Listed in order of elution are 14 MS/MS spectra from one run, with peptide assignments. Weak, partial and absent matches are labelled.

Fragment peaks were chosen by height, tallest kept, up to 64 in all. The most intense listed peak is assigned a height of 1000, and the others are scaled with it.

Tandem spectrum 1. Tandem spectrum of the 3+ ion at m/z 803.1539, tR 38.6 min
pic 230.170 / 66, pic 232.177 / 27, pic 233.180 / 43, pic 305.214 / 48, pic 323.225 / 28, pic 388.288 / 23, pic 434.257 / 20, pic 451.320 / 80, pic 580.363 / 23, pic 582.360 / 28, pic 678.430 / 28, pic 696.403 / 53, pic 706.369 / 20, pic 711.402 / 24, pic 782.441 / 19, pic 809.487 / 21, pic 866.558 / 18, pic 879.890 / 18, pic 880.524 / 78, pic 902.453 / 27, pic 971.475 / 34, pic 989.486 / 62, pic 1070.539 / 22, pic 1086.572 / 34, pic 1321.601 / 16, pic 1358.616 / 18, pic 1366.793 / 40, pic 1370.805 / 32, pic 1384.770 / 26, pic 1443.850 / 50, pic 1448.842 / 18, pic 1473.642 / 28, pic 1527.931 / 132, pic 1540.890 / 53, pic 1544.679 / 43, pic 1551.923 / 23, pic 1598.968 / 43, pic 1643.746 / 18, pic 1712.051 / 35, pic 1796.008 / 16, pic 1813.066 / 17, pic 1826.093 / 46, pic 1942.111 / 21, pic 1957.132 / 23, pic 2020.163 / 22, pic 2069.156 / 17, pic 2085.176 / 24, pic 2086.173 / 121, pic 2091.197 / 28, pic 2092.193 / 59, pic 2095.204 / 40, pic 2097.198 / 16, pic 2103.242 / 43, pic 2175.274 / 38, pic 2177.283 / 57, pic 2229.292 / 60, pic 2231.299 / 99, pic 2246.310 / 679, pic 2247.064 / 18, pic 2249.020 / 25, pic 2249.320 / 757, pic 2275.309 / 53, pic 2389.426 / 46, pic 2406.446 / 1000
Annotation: y1+ = 451.320, y2+ = 582.360, y3+ = 696.403, y4+ = 809.487, y5+ = 880.524, b1+ = 434.257, b2+ = 866.558, b6+ = 1527.931, b7+ = 1598.968, b8+ = 1712.051, b9+ = 1826.093, b10+ = 1957.132, cleaved tag = 305.214
Candidate: [TMTpro]-EK[TMTpro]GGK[TMTpro]N[Deamidated]AINMK[TMTpro]
Assignment confidence: probable
Formula: C81[13C]28H187N19[15N]8O29S; Protein match: Synaptotagmin-1 (Syt1, P21707)

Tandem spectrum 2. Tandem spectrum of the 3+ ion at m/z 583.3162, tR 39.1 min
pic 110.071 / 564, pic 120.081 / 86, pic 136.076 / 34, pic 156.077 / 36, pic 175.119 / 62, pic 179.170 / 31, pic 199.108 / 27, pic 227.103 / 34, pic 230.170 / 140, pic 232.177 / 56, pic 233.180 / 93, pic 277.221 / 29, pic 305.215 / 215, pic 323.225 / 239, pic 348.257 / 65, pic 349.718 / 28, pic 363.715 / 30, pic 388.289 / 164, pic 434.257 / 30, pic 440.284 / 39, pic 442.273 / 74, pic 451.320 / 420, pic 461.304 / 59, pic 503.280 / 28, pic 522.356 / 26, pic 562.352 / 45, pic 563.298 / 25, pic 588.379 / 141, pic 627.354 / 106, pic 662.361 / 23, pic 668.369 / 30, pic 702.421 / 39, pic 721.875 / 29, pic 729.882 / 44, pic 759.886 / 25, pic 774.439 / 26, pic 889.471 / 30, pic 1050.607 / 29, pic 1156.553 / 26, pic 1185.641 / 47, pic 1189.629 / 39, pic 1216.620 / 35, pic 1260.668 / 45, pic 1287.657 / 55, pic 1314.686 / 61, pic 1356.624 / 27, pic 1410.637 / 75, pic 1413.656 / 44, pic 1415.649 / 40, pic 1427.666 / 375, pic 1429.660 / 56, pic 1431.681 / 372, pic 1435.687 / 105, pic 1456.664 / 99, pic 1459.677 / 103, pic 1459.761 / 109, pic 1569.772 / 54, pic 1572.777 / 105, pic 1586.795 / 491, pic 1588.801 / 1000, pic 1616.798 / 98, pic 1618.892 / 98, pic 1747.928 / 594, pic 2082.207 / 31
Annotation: no ion series assigned
Candidate: no confident match

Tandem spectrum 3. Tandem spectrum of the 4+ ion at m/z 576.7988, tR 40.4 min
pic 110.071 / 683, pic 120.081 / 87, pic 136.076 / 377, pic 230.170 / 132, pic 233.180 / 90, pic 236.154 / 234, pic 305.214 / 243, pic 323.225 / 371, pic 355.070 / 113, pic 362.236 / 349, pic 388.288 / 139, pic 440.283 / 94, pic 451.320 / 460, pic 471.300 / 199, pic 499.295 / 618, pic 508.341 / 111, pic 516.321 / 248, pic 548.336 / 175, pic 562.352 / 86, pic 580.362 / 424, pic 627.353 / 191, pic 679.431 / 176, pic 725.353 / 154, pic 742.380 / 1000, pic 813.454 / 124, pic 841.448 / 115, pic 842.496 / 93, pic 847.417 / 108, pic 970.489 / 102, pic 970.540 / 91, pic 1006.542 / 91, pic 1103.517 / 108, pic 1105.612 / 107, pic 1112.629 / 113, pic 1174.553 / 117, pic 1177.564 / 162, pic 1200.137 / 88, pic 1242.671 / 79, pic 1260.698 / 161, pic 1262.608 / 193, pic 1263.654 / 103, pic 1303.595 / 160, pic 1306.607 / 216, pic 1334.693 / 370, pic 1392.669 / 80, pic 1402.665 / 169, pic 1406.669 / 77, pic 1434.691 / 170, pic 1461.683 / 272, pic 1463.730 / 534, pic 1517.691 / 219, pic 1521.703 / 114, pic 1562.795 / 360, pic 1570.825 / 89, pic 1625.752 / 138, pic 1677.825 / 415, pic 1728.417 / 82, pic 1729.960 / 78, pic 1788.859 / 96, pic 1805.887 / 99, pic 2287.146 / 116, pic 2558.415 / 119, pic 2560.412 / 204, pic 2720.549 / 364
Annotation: y1+ = 451.320, y2+ = 580.362, y3+ = 679.431, y4+ = 842.496, y8+ = 1263.654, y9+ = 1334.693, y10+ = 1463.730, y11+ = 1562.795, y12+ = 1677.825, y13+ = 1805.887, b1+ = 362.236, b2+ = 499.295, b3+ = 627.353, b4+ = 742.380, b5+ = 841.448, b6+ = 970.489, b12+ = 1625.752, y2-H2O+ = 562.352, y13-NH3+ = 1788.859, b4-NH3+ = 725.353, a2+ = 471.300, a5+ = 813.454, immonium H = 110.071, immonium Y = 136.076, cleaved tag = 305.214
Candidate: [TMTpro]-GHQDVEAAQAEYVEK[TMTpro], carrying a sodium ion in place of a proton (+21.982 Da) at an undetermined site
Assignment confidence: probable
Protein match: Propionyl-CoA carboxylase beta chain, mitochondrial (Pccb, A6I2G1)

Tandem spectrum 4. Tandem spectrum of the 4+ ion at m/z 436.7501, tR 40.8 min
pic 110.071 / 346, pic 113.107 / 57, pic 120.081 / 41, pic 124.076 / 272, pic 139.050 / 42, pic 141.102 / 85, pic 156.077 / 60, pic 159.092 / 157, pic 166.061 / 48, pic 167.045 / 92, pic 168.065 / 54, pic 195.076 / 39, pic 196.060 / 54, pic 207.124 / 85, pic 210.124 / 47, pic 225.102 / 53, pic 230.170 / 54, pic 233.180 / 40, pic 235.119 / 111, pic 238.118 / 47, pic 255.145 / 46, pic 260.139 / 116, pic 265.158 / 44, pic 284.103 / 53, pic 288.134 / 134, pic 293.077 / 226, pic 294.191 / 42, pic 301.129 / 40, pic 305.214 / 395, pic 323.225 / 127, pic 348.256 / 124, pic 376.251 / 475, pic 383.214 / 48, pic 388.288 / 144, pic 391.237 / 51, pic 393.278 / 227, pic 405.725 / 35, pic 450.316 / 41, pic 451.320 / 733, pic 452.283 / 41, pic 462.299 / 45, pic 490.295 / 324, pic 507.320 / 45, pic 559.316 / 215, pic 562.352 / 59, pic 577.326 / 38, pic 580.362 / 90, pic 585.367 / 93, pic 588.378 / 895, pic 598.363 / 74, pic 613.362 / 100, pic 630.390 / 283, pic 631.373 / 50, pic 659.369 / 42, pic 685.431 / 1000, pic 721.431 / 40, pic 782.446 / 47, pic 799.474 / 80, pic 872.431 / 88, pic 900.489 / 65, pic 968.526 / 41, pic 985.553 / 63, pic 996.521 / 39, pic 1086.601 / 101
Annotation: y1+ = 451.320, y2+ = 588.378, y3+ = 685.431, y4+ = 799.474, y5+ = 985.553, b1+ = 376.251, b2+ = 490.295, b3+ = 577.326, y4-NH3+ = 782.446, y5-NH3+ = 968.526, b3-H2O+ = 559.316, b4-NH3+ = 659.369, a1+ = 348.256, a2+ = 462.299, internal PH-CO = 207.124, internal PH = 235.119, internal WN = 301.129, immonium H = 110.071, immonium W = 159.092, cleaved tag = 305.214
Candidate: [TMTpro]-ANSVT[Dehydrated]WNPHK[TMTpro]
Assignment confidence: uncertain
Next best: [TMTpro]-ANS[Dehydrated]VTWNPHK[TMTpro], uncertain

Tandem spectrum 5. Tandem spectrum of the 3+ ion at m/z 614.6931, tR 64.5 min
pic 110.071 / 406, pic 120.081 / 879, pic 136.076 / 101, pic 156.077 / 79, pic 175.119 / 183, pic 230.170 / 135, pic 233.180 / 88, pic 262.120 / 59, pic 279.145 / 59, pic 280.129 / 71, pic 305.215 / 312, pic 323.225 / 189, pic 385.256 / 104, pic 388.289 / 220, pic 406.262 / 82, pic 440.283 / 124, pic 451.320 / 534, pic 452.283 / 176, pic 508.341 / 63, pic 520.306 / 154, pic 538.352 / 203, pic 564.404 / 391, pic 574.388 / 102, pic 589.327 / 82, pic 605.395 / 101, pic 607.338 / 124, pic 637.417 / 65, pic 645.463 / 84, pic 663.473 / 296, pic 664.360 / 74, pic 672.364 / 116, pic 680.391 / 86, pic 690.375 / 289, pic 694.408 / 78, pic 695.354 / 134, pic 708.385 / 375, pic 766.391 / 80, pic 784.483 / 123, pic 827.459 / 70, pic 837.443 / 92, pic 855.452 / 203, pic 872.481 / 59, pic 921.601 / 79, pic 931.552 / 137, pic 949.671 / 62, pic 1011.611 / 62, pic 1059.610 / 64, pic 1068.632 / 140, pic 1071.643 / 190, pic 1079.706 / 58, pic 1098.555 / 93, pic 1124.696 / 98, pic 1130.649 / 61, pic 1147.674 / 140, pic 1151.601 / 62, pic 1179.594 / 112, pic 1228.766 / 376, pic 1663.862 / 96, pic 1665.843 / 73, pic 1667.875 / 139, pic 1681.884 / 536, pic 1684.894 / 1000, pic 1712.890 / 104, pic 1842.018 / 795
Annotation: y1+ = 451.320, y2+ = 564.404, y3+ = 663.473, b1+ = 406.262, b2+ = 520.306, b3+ = 607.338, b4+ = 708.385, b5+ = 855.452, b8+ = 1179.594, y3-H2O+ = 645.463, b3-H2O+ = 589.327, b4-H2O+ = 690.375, b5-H2O+ = 837.443, a4+ = 680.391, a5+ = 827.459, a8+ = 1151.601, immonium F = 120.081, cleaved tag = 305.215
Candidate: [TMTpro]-TNSTFN[Ammonia-loss]QVVLK[TMTpro]
Assignment confidence: uncertain
Next best: [TMTpro]-TNSTFNQ[Ammonia-loss]VVLK[TMTpro], outside chance

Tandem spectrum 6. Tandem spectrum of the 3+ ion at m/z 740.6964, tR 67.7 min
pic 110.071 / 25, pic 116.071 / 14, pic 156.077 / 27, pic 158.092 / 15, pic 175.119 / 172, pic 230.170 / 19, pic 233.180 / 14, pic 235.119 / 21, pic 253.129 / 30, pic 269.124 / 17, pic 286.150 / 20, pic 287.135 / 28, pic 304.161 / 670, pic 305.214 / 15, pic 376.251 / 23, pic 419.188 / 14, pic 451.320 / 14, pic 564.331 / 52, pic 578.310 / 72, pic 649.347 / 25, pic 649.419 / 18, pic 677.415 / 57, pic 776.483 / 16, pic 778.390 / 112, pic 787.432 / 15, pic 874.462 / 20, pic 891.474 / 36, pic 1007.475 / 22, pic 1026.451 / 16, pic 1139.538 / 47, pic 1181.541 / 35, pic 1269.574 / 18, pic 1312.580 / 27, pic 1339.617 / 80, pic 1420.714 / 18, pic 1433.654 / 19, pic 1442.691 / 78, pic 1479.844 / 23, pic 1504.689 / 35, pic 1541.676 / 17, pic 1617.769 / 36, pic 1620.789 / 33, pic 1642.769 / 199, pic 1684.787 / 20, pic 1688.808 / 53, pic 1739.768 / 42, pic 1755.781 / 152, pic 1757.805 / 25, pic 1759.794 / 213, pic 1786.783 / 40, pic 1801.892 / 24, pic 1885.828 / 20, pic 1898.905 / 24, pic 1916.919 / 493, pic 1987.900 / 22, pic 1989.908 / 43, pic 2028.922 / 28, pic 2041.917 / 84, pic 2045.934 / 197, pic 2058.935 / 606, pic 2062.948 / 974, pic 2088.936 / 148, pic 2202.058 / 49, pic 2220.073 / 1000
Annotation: no ion series assigned
Candidate: not identified

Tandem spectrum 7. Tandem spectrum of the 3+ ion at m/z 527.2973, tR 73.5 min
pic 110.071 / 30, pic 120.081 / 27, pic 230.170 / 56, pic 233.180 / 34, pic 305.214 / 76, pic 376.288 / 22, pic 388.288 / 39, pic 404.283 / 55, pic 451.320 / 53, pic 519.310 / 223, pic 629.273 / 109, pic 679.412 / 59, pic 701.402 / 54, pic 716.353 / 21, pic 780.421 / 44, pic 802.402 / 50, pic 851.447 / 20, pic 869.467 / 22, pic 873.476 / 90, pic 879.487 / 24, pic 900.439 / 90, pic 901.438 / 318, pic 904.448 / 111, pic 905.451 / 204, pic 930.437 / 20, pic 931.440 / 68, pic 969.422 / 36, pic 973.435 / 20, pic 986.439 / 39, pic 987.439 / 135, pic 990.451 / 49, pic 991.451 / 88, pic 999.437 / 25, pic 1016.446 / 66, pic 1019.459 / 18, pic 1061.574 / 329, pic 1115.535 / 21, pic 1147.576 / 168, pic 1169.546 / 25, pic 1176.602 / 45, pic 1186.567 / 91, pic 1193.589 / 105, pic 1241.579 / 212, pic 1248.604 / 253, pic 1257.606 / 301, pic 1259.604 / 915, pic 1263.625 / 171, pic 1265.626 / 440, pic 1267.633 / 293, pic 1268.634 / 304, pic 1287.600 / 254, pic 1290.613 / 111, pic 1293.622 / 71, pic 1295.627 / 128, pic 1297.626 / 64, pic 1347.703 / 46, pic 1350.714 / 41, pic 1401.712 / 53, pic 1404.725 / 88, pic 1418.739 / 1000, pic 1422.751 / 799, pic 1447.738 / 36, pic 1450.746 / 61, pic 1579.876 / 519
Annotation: no ion series assigned
Candidate: unassigned

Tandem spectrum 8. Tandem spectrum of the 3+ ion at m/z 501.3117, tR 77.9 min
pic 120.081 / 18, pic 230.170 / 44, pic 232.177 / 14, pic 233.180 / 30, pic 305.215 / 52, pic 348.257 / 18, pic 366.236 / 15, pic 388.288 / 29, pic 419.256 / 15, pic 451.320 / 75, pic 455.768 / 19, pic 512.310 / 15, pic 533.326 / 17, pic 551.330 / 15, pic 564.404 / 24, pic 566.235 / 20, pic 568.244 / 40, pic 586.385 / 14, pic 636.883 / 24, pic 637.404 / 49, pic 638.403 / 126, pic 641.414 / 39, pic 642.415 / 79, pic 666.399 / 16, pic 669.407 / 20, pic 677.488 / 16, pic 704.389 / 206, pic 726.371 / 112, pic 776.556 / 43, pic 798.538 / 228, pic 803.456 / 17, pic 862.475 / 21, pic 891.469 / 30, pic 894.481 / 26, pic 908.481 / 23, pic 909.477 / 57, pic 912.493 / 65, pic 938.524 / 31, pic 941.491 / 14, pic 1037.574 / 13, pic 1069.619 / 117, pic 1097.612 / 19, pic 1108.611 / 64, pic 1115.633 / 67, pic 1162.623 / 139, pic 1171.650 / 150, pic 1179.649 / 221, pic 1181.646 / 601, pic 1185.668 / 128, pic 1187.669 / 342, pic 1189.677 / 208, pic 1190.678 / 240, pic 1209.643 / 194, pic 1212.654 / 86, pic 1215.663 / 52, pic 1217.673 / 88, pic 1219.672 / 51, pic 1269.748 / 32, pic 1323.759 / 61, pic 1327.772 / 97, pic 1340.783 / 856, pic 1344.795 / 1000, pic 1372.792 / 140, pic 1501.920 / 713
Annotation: y1+ = 451.320, y2+ = 564.404, y3+ = 677.488, y4+ = 776.556, b1+ = 419.256, b4+ = 726.371, b6+ = 938.524, p+ = 1501.920, cleaved tag = 305.215
Candidate: [TMTpro]-NGLDVLLK[TMTpro] and a sodium ion in place of a proton (+21.982 Da), position not fixed by the fragments
Assignment confidence: uncertain

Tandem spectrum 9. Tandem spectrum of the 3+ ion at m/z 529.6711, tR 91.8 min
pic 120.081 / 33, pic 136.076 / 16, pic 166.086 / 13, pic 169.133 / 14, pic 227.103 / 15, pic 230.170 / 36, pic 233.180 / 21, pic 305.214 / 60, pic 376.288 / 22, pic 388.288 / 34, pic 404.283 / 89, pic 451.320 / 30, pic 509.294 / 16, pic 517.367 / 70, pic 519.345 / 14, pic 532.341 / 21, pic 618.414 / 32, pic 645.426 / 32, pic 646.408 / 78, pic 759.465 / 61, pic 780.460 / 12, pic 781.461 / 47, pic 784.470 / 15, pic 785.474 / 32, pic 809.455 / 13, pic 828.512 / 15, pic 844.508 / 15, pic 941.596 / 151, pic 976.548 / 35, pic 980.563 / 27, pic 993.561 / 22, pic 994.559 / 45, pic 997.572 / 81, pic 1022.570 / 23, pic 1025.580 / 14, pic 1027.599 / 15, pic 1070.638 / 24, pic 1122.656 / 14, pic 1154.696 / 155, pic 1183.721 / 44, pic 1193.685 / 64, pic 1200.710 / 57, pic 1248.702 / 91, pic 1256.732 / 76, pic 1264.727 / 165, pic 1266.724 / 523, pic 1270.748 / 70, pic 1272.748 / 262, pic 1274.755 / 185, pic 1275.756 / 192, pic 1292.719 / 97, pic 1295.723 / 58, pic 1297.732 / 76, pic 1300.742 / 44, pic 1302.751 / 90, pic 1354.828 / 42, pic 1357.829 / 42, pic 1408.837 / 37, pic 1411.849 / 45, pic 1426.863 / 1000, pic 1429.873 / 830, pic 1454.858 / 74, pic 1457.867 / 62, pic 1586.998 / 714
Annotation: y1+ = 451.320, y4+ = 828.512, y5+ = 941.596, y6+ = 1070.638, y7+ = 1183.721, b1+ = 404.283, b2+ = 517.367, b3+ = 646.408, a1+ = 376.288, a3+ = 618.414, p+ = 1586.998, cleaved tag = 305.214
Candidate: [TMTpro]-VIEILIEK[TMTpro] with a sodium ion in place of a proton (+21.982 Da) (unlocalised)
Assignment confidence: uncertain

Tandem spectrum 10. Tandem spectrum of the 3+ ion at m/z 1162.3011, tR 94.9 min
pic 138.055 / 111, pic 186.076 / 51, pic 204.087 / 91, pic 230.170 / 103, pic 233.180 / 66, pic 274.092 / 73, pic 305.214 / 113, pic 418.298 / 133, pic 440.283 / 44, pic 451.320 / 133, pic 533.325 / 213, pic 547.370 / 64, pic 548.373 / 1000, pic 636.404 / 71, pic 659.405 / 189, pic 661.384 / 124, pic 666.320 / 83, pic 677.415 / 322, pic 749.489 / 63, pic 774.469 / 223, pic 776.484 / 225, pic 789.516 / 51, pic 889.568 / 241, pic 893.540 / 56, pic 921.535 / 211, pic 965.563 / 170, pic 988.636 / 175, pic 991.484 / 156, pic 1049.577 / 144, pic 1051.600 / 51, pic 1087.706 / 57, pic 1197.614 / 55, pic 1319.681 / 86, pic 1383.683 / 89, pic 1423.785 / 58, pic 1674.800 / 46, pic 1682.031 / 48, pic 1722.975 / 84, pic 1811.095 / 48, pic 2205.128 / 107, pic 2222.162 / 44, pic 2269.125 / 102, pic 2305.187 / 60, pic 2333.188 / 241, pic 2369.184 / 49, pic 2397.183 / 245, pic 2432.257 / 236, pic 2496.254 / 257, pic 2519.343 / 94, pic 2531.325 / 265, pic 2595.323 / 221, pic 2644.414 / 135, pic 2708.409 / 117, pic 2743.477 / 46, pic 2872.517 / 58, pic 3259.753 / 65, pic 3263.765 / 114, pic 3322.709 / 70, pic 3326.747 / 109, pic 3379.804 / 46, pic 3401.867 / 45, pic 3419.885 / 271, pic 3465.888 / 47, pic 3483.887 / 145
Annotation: y5+ = 666.320, y8+ = 991.484, y9+ = 1423.785, y12+ = 1722.975, y20+ = 2519.343, b3+ = 636.404, b4+ = 749.489, b6+ = 965.563, p+ = 3483.887, cleaved tag = 305.214
Candidate: [TMTpro]-FAILTDPNSNDGLVTVVK[TMTpro]PIDFETNR at M+1
Assignment confidence: uncertain
Next best: [TMTpro]-FAILTDPNSN[Deamidated]DGLVTVVK[TMTpro]PIDFETNR, outside chance; [TMTpro]-FAILTDPN[Deamidated]SNDGLVTVVK[TMTpro]PIDFETNR, outside chance
Protein match: Cadherin-2 (Cdh2, Q9Z1Y3)

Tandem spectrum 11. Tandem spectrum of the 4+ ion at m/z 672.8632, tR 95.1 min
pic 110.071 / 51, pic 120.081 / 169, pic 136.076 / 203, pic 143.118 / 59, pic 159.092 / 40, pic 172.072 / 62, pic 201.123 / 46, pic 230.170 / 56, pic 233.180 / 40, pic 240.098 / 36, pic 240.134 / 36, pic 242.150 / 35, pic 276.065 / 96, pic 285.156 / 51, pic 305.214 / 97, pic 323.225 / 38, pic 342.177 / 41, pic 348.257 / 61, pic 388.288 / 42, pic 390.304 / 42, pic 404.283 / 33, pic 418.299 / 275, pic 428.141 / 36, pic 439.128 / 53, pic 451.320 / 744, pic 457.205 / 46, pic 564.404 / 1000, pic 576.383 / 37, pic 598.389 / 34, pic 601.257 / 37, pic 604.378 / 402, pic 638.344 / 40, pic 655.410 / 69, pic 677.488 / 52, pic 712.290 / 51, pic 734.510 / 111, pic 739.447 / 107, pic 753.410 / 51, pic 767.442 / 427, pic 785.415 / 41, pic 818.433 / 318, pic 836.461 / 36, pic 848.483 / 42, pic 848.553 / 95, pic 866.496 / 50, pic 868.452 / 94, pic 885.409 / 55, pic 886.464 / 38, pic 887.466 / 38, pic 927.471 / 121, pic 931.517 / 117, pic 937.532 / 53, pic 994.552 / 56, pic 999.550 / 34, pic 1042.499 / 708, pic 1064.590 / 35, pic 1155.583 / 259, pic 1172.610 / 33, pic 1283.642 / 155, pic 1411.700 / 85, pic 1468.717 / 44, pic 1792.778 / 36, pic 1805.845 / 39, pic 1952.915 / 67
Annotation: y1+ = 451.320, y2+ = 564.404, y3+ = 677.488, y4+ = 734.510, y5+ = 848.553, b1+ = 418.299, b2+ = 604.378, b3+ = 767.442, b4+ = 927.471, b5+ = 1042.499, b6+ = 1155.583, b7+ = 1283.642, b8+ = 1411.700, b9+ = 1468.717, a1+ = 390.304, a2+ = 576.383, a3+ = 739.447, internal NG = 172.072, internal LQ = 242.150, internal C[Carbamidomethyl]D = 276.065, internal GIN = 285.156, internal GING = 342.177, internal YC[Carbamidomethyl]D = 439.128, immonium Y = 136.076, immonium W = 159.092, cleaved tag = 305.214
Candidate: [TMTpro]-LWYC[Carbamidomethyl]DLQQGSN[Deamidated]GINGILK[TMTpro]
Assignment confidence: probable
Formula: C108[13C]14H192N26[15N]4O35S; Protein match: Prolyl endopeptidase (Prep, O70196)

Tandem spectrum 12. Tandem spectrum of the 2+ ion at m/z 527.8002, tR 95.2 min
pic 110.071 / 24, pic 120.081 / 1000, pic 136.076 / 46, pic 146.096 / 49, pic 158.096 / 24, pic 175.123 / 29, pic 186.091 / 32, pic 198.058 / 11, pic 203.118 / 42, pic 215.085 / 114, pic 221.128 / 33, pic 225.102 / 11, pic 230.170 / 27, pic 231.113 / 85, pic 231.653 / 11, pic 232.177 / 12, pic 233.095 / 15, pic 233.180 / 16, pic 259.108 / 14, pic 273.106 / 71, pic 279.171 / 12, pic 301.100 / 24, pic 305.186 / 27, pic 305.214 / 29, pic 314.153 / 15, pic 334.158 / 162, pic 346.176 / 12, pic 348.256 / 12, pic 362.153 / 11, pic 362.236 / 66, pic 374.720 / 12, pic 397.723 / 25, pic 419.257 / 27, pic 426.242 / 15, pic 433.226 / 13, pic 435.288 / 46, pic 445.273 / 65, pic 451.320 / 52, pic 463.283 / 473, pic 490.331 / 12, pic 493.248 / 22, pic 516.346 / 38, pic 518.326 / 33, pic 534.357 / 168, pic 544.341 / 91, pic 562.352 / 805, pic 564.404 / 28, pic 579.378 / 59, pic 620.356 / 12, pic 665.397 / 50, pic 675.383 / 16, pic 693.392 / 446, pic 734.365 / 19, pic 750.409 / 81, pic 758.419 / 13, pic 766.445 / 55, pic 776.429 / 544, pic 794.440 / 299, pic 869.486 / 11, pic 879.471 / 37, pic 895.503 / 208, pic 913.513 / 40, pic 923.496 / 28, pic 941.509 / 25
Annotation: y2+ = 279.171, y4+ = 493.248, b1+ = 362.236, b2+ = 463.283, b3+ = 562.352, b4+ = 693.392, b5+ = 776.429, b6+ = 923.496, b2-H2O+ = 445.273, b3-H2O+ = 544.341, b4-H2O+ = 675.383, b5-H2O+ = 758.419, a2+ = 435.288, a3+ = 534.357, a4+ = 665.397, a6+ = 895.503, internal T[Dehydrated]F-CO = 203.118, internal MT[Dehydrated] = 215.085, internal T[Dehydrated]F = 231.113, internal VMT[Dehydrated] = 314.153, internal MT[Dehydrated]F = 362.153, immonium F = 120.081, cleaved tag = 305.214
Candidate: [TMTpro]-GTVMT[Dehydrated]FL
Assignment confidence: favoured

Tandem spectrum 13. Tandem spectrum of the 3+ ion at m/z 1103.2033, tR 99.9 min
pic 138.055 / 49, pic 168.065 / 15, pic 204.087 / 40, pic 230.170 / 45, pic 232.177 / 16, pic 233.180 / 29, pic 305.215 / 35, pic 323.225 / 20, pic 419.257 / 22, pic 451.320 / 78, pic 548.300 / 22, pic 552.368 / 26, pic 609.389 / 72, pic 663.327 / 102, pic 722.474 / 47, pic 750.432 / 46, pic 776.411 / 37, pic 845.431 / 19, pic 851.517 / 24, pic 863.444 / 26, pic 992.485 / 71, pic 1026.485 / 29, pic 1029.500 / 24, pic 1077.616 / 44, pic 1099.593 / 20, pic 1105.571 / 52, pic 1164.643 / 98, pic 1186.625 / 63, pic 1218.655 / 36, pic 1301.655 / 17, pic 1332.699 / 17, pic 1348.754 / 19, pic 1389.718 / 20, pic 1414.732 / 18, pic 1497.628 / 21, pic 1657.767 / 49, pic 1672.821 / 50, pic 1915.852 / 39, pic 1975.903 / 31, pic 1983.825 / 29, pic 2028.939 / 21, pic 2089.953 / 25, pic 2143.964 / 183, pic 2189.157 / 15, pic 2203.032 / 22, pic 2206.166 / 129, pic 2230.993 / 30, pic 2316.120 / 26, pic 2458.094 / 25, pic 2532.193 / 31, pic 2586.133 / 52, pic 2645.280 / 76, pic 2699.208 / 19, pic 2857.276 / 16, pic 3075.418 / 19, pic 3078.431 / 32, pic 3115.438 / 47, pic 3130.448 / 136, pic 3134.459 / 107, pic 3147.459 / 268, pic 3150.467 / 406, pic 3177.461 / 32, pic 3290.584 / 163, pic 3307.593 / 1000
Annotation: y1+ = 451.320, y2+ = 552.368, y3+ = 609.389, y4+ = 722.474, y5+ = 851.517, y7+ = 1077.616, y8+ = 1164.643, y12+ = 1672.821, y15+ = 1975.903, y16+ = 2089.953, y17+ = 2203.032, y18+ = 2316.120, y20+ = 2532.193, y21+ = 2645.280, b1+ = 419.257, b2+ = 548.300, b3+ = 663.327, b4+ = 776.411, b5+ = 863.444, b6+ = 992.485, b7+ = 1105.571, b8+ = 1218.655, b9+ = 1332.699, b10+ = 1389.718, b14+ = 1915.852, b15+ = 2028.939, b16+ = 2143.964, b17+ = 2230.993, b20+ = 2586.133, b21+ = 2699.208, b23+ = 2857.276, b5-H2O+ = 845.431, p+ = 3307.593, cleaved tag = 305.215
Candidate: [TMTpro]-NEDLSELLNGMDEELDSPEELGTK[TMTpro], carrying a sodium ion in place of a proton (+21.982 Da) at an undetermined site
Assignment confidence: probable

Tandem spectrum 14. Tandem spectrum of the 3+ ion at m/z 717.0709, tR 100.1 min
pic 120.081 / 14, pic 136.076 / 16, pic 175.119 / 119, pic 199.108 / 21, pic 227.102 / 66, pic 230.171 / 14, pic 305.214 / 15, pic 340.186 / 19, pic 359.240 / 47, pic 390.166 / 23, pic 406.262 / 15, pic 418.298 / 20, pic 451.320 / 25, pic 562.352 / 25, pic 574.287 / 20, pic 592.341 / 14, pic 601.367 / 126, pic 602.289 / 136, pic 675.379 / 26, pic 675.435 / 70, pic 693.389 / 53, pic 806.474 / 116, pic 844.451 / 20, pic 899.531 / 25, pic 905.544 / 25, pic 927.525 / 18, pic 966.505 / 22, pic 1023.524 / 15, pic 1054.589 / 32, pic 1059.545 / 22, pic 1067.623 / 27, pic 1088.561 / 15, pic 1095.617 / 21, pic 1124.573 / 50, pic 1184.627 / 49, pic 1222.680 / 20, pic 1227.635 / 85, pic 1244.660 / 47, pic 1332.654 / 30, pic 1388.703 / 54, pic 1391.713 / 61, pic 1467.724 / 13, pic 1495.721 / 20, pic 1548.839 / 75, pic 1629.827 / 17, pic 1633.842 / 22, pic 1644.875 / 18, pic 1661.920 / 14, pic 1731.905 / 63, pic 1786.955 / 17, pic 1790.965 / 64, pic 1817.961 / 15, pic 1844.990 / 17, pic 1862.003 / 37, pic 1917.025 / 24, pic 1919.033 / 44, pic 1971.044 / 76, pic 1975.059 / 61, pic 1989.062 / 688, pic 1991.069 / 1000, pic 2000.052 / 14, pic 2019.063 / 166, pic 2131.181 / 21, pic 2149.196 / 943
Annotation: no ion series assigned
Candidate: no confident match

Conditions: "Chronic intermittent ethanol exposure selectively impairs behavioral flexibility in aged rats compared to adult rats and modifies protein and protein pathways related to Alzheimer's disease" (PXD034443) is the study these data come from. Source species: Rattus norvegicus. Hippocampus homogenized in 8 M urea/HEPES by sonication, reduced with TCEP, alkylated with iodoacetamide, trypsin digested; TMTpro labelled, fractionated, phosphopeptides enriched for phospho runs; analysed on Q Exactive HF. The sample: material: hippocampus; time: aged (70 weeks old at start); tmt mix: ethanol gavage and water gavage rats; fraction: 11. Protein digestion was performed with trypsin. Which instrument? Q Exactive HF.